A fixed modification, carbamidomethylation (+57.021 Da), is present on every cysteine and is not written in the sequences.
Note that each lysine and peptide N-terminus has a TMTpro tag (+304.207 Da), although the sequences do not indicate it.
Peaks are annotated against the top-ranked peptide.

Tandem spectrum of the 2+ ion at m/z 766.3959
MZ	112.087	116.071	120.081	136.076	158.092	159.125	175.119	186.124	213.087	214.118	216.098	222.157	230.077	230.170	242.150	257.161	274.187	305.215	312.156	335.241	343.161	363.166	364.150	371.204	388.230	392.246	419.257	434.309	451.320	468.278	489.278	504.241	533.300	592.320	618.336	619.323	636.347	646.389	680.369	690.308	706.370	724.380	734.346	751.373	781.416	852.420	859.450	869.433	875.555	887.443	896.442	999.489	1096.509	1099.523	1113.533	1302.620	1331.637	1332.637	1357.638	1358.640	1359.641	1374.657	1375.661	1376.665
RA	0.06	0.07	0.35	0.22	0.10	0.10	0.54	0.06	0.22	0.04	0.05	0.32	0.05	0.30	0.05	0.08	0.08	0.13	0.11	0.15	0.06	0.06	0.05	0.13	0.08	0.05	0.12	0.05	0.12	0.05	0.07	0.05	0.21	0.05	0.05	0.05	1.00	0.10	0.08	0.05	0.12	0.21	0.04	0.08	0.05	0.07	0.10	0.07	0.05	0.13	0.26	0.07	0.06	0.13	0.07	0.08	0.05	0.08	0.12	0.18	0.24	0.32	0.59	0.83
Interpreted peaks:
ion	m/z
imm. R-NH3	112.087
imm. F	120.081
y1-NH3	158.092
y1	175.119
y2-NH3	257.161
y2	274.187
cleaved tag	305.215
int(NFT)	363.166
int(FTD)	364.150
y3-NH3	371.204
y3	388.230
b1	419.257
y4	489.278
b2	533.300
y5-H2O	618.336
y5-NH3	619.323
y5	636.347
b3	680.369
y6-NH3	734.346
y6	751.373
b4	781.416
y7	852.420
b5	896.442
y8	999.489
y9-NH3	1096.509
y9	1113.533
Best hit: NNFTDFTNVR - 99%
PTMs: only the fixed ones | Calculated monoisotopic mass: 1530.7751 Da | Precursor mass error: +1.4 ppm | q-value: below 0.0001 | Organism: Homo sapiens | Residues the ladder does not order: none

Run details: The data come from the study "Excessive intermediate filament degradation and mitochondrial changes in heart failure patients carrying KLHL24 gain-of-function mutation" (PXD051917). Biological source: Homo sapiens. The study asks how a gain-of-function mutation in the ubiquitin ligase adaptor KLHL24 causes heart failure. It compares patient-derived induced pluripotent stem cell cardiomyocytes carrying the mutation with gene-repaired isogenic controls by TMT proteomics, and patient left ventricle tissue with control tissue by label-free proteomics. Digest: trypsin. Tandem mass spectra were obtained on Orbitrap Exploris 480 by means of HCD fragmentation.